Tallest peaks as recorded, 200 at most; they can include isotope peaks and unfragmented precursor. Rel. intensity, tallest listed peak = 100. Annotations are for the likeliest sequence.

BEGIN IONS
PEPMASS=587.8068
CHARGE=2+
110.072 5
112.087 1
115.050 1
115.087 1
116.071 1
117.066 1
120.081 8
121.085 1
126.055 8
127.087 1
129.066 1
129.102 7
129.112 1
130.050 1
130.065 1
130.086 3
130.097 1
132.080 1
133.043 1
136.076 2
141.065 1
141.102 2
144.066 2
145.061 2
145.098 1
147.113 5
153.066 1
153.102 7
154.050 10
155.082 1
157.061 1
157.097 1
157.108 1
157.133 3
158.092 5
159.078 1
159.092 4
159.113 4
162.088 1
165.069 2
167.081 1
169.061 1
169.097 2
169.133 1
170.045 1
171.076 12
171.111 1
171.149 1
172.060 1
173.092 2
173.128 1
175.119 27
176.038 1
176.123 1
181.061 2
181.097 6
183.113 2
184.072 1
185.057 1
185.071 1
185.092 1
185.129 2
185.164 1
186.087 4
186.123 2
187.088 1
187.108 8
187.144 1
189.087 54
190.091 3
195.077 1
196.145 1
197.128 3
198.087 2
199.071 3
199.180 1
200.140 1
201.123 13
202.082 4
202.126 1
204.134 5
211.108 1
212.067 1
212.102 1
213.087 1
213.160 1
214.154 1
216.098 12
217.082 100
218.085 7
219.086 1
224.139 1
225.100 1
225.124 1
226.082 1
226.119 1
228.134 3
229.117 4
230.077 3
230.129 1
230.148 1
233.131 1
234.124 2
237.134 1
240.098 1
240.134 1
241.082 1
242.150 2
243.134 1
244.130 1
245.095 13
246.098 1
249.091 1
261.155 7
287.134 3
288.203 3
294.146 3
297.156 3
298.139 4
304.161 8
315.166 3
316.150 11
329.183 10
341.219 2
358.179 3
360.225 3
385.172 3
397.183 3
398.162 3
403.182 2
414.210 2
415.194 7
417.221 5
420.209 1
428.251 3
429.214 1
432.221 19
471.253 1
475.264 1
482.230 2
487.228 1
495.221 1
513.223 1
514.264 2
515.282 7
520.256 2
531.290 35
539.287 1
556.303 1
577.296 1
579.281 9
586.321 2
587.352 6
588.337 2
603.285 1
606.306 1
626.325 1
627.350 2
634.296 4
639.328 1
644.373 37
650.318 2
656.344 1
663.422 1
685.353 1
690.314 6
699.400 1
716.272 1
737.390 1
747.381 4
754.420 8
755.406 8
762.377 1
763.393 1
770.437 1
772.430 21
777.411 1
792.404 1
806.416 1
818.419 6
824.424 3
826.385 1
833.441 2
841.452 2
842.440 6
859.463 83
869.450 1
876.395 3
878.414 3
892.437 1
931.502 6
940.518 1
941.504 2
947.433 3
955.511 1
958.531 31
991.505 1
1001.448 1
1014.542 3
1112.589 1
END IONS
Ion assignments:
217.082 b2
859.463 y7
189.087 a2
644.373 y5
531.290 y4
958.531 y8
175.119 y1
772.430 y6
432.221 y3
201.123 internal-EV-CO
216.098 internal-SQ
316.150 b3
329.183 internal-SQL
304.161 y2
754.420 y6-H2O
187.108 internal-VS
755.406 y6-NH3
218.085 b2 isotope
415.194 y3-NH3
842.440 y7-NH3
158.092 y1-NH3
298.139 b3-H2O
229.117 internal-EV
159.113 internal-VS-CO
297.156 internal-VSQ-H2O
199.071 b2-H2O
190.091 a2 isotope
315.166 internal-VSQ
385.172 b4-H2O
228.134 internal-VQ
428.251 internal-VSQL
287.134 y2-NH3
403.182 b4
941.504 y8-NH3
414.210 y3-H2O
841.452 y7-H2O
514.264 y4-NH3
198.087 internal-SQ-H2O
169.097 internal-VS-H2O
341.219 internal-QLV
242.150 internal-QL
627.350 y5-NH3
213.160 internal-LV
185.164 internal-LV-CO
112.087 imm(R-NH3)
214.154 internal-QL-CO
940.518 y8-H2O
176.123 y1 isotope
211.108 internal-EV-H2O
471.253 y8-NH3 2+
157.108 y1-H2O
202.126 internal-EV-CO isotope
200.140 internal-VQ-CO
219.086 b2 2nd isotope
129.112 imm(R)
Plausible peptides:
#1 SEVSQLVQER (prob. 99%)
Formula: C48H83N15O19 | Calculated mass: 1173.5990 Da | Precursor error: +0.1 ppm | Explained intensity: 66% | Bonds covered: 8 of 9 | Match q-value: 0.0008

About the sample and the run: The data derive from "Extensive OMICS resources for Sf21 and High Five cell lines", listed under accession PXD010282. Species in the dataset: Spodoptera frugiperda and Trichoplusia ni. Conditions of this sample: strain: Sf21; material: cells; extract: tryptic peptides, high pH reversed-phase prefractionated; method: MaxQuant Andromeda peak list, HCD FTMS. Digestion protease: trypsin. The peak lists were processed by MaxQuant, which moves fragments of known charge to their 1+ m/z.